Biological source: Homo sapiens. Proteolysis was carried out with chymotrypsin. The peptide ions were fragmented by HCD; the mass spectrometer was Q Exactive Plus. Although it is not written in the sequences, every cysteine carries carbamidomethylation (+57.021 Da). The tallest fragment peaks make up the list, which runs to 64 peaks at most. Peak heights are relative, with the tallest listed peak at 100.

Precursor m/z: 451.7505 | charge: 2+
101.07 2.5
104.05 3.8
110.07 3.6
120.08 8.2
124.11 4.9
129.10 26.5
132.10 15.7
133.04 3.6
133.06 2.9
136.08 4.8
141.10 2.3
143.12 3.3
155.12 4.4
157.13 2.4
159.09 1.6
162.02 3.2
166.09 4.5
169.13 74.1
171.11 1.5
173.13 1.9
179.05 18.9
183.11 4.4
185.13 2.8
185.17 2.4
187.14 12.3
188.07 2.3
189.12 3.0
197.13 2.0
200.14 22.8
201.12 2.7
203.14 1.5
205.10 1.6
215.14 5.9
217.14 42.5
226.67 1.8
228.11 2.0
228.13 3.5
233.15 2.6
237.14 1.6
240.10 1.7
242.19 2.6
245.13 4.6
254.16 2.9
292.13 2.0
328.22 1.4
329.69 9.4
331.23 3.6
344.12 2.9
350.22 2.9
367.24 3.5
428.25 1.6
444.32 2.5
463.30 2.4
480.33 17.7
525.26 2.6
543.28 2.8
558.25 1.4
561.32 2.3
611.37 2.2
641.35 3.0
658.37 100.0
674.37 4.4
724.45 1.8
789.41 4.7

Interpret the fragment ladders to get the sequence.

Precursor m/z 451.7505, charge 2+, neutral mass 901.486 Da.

The y ions, taken from the C-terminus, build up from water plus a proton (19.018):
y1 179.05: +160.03 = C(+57.02)
y2 292.13: +113.08 = L/I
y4 561.32: +269.19 = a gap that fits L/I + R (order open)
y5 658.37: +97.05 = P
y6 789.41: +131.04 = M
Going from the last y ion to the whole peptide (MH+): 113.08 = L/I

b series from the N-terminal end, starting value H+ (1.007):
b2 245.13: +244.12 = a gap that fits F + P, or L/I + M (order open)
b? 611.37: +366.24 = a stretch that the mass alone does not identify
b? 724.45: +113.08 = L/I
From the end of the b ladder to the whole peptide (MH+, less water): 160.03 = C(+57.02)

Sequence with mass gaps: LMP(269.19 Da)LC. Each L may be isoleucine.

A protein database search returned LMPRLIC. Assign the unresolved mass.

269.19 Da is RL, whose residues add up to 269.185.
Its calculated mass is 901.488 Da, and the precursor gives 901.486.

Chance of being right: 98%
Labelled peaks:
| m/z | ion |
|---|---|
| 179.05 | y1 |
| 292.13 | y2 |
| 561.32 | y4 |
| 658.37 | y5 |
| 329.69 | y5^2+ |
| 789.41 | y6 |
| 245.13 | b2 |
| 611.37 | b5 |
| 724.45 | b6 |
| 641.35 | y5-NH3 |
| 217.14 | a2 |
| 367.24 | internal PRL |
| 480.33 | internal PRLI |
| 104.05 | imm(M) |
| 133.04 | imm(C(cam)) |